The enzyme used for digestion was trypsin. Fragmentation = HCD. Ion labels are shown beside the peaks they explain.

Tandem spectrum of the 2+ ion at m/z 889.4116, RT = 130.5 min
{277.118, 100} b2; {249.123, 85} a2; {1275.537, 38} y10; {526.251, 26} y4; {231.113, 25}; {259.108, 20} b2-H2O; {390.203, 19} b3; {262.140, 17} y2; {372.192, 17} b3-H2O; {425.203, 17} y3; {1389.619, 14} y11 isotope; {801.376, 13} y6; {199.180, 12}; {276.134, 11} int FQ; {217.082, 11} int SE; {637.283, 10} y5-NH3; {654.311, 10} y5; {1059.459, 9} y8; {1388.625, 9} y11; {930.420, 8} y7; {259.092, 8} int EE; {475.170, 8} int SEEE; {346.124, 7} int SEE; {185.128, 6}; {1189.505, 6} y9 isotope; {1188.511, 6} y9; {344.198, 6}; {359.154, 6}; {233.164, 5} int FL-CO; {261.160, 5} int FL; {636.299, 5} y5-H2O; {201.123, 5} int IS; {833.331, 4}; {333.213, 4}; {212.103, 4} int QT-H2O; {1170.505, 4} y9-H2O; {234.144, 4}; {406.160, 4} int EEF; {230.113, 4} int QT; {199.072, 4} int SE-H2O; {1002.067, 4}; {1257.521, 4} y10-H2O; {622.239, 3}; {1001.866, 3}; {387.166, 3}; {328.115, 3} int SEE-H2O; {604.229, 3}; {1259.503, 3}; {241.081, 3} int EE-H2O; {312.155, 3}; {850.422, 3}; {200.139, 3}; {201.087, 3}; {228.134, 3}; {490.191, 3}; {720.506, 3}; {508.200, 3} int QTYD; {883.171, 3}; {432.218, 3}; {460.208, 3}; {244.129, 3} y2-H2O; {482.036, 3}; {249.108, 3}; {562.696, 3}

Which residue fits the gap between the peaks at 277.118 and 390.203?
Observed 113.085, residue mass 113.084, matched to leucine or isoleucine (L/I).

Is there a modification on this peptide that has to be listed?
None.

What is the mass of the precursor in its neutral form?
(m/z − 1.00728) × 2 = 1776.809 Da.

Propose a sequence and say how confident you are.
EFLISEEEFQTYDK (0.99)